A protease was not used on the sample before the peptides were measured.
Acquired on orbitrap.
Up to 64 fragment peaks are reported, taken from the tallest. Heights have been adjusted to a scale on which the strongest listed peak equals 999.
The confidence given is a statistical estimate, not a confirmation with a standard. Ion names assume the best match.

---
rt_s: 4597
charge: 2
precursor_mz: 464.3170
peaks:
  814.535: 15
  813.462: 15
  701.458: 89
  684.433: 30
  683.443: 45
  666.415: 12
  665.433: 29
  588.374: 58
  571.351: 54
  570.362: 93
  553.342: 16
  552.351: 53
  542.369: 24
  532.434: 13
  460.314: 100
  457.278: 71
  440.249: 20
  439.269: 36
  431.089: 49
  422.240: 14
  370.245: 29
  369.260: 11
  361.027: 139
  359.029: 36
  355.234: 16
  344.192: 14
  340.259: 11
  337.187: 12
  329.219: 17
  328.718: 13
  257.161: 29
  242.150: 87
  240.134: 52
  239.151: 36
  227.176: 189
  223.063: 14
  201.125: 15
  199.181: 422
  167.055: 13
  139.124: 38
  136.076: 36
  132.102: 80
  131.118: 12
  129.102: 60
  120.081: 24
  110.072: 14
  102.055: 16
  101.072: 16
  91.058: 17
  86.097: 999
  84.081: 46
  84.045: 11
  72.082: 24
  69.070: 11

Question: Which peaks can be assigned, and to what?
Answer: 132.102 [y1 +L] | 460.314 [y4 +KSI] | 588.374 [y5 +Q] | 701.458 [y6 +I] | 814.535 [y7 +L] | 227.176 [b2 +LL] | 340.259 [b3 +I] | 683.443 [b6 +QKS] | 570.362 [y5-H2O] | 571.351 [y5-NH3] | 684.433 [y6-NH3] | 665.433 [b6-H2O] | 666.415 [b6-NH3] | 199.181 [a2] | 201.125 [int. SI] | 242.150 [int. IQ] | 257.161 [int. QK] | 329.219 [int. KSI] | 344.192 [int. QKS] | 355.234 [int. LIQ] | 370.245 [int. IQK] | 457.278 [int. IQKS] | 84.045 [imm(Q-NH3)] | 84.081 [imm(K-NH3)] | 86.097 [imm(L/I)] | 101.072 [imm(Q)]

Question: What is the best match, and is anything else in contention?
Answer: LLIQKSIL, probability 0.99